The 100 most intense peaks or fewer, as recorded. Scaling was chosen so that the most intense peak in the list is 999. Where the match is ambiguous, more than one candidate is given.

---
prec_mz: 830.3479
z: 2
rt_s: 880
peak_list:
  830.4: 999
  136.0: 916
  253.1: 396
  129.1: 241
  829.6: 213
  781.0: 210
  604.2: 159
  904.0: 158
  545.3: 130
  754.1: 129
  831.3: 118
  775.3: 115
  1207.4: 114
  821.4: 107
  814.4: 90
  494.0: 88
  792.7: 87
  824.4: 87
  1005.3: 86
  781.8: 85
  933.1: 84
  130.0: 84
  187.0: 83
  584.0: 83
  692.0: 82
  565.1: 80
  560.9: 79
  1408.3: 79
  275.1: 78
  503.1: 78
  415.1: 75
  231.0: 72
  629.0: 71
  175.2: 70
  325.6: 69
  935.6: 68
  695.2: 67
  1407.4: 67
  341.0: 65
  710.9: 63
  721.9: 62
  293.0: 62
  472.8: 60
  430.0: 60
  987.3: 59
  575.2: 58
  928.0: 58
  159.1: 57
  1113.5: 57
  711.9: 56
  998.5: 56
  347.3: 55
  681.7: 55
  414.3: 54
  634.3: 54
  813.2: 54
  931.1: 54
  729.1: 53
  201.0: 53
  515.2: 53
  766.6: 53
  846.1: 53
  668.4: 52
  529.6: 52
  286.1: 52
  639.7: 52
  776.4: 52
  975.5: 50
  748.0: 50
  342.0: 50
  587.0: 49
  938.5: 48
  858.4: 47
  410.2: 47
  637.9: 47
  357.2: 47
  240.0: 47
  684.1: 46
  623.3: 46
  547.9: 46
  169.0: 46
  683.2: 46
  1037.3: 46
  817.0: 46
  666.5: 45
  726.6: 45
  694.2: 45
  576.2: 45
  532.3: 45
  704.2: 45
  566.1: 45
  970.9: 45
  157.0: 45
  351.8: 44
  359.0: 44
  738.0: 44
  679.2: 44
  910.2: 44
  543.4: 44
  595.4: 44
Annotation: 136.0: Y immonium, 253.1: y2, 357.2: b3, 503.1: b9^2+, 545.3: b5, 604.2: b11^2+, 775.3: b7, 776.4: b7 isotope, 821.4: prec-18^2+, 987.3: b9-18, 1005.3: b9, 1207.4: b11, 1407.4: b13
Possible sequences:
1. KIDSTDDETSDAEYA (confident)
Bond coverage: 6 of 14 | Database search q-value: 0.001 | Neutral mass: 1658.681 Da

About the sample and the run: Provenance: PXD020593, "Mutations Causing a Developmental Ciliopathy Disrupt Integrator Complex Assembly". The study covers Drosophila melanogaster and Homo sapiens. Proteolytic enzyme: trypsin. Instrument of acquisition: Orbitrap Fusion. Fragment tolerance: 0.5 m/z.